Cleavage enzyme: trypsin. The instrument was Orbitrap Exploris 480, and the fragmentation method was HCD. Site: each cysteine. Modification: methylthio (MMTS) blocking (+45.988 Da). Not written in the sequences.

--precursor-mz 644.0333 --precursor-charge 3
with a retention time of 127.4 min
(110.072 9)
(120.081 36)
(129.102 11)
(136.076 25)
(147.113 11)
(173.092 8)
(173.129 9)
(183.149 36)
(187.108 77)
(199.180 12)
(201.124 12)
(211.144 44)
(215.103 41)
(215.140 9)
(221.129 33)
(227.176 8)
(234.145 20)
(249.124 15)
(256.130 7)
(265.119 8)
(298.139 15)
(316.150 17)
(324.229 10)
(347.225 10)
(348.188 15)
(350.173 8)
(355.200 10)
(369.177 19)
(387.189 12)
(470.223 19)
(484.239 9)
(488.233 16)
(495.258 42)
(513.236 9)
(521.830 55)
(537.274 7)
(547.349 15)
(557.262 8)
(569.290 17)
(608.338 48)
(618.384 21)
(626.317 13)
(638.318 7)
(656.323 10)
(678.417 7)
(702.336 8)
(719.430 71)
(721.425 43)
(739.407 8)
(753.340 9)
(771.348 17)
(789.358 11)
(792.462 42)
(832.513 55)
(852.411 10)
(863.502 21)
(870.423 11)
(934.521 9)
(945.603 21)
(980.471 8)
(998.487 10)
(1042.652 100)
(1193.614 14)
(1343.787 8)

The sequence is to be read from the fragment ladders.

Converting the precursor at m/z 644.0333 (3+) to neutral mass gives 1929.078 Da.

Take water plus a proton (19.018) as the start and read the y series from the C-terminus:
y1 147.113: +128.095 = K
y2 234.145: +87.032 = S
y3 347.225: +113.080 = L/I
y5 547.349: +200.124 = a mass that would fit L/I + S, or T + V
y6 618.384: +71.035 = A
y7 719.430: +101.046 = T
y8 832.513: +113.083 = L/I
y9 945.603: +113.090 = L/I
y10 1042.652: +97.049 = P
y? 1343.787: +301.135 = unidentified residues
Remainder from the last y ion to MH+: 586.30 = unidentified residues

b ions, from the N-terminus, starting at a proton (1.007):
b2 215.103: +214.096 = a mass that would fit D + V
b3 316.150: +101.047 = T
b4 387.189: +71.039 = A
b5 488.233: +101.044 = T
b7 702.336: +214.103 = a mass that would fit D + V
b8 789.358: +87.022 = S

Across the two ladders, b 488.233 to the complement of y 1343.787: 99.07 = V
Across the two ladders, b 702.336 to the complement of y 1343.787: 115.03 = D
Across the two ladders, b 789.358 to the complement of y 1042.652: 99.08 = V

Together the steps give <gap 214.096>TATVDSVPLLTA<gap 200.124>LSK, with each open stretch written as its mass. L is written for L/I.

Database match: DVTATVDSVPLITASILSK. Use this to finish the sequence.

214.096 Da is DV, whose residues add up to 214.095.
200.124 Da is SI, whose residues add up to 200.116.
Calculated mass 1929.067 Da; observed 1929.078 Da.

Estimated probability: 99%
Ions assigned:
129.10 → y1-H2O
147.11 → y1
173.09 → int. TA
173.13 → int. VT-CO
183.15 → int. PL-CO
187.11 → a2
199.18 → int. LI-CO
201.12 → int. VT
211.14 → int. PL
215.10 → b2
215.14 → int. IT
227.18 → int. LI
234.15 → y2
298.14 → b3-H2O
316.15 → b3
324.23 → int. PLI
347.23 → y3
369.18 → b4-H2O
387.19 → b4
470.22 → b5-H2O
488.23 → b5
521.83 → y10^2+
547.35 → y5
569.29 → b6-H2O
618.38 → y6
702.34 → b7
719.43 → y7
771.35 → b8-H2O
789.36 → b8
832.51 → y8
870.42 → b9-H2O
945.60 → y9
1042.65 → y10
1343.79 → y13